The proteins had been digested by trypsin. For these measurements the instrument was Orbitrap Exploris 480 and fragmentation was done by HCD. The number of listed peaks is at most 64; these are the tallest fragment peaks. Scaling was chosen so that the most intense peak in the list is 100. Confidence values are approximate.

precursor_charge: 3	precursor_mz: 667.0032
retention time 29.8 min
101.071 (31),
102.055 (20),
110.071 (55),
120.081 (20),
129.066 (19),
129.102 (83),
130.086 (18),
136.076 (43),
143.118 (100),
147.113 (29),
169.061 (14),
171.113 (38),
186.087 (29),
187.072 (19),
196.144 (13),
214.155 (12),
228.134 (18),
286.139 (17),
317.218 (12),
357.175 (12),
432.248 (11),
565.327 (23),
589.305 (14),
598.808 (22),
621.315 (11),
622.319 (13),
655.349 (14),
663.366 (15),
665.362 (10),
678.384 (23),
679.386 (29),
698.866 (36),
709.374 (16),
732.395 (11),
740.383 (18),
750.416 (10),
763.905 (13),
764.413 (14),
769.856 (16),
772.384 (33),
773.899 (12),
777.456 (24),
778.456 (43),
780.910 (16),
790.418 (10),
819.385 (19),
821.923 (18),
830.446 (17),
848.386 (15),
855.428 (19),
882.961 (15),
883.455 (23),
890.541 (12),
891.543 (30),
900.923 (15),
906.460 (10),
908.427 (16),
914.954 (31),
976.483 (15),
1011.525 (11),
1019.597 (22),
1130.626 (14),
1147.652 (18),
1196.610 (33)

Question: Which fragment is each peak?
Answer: 147.113 = y1 | 622.319 = y5 | 750.416 = y6 | 1011.525 = y8 | 1196.610 = y10 | 598.808 = y10++ | 655.349 = y11++ | 698.866 = y12++ | 772.384 = y13++ | 821.923 = y14++ | 914.954 = y16++ | 171.113 = b2 | 228.134 = b3 | 357.175 = b4 | 129.102 = y1-H2O | 130.086 = y1-NH3 | 740.383 = y13-CH4SO++ | 143.118 = a2 | 286.139 = int(VGE) | 101.071 = immonium Q | 102.055 = immonium E | 120.081 = immonium F

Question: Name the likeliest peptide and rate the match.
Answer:
  AVGEVM(ox)SIGQNFKEAFQK [0.99]
Apparently also in the isolation window: GQQQIVFVDGLK (2+), giving 186.087 = b2 | 317.218 = y3 | 432.248 = y4 | 678.384 = y6 | 777.456 = y7 | 890.541 = y8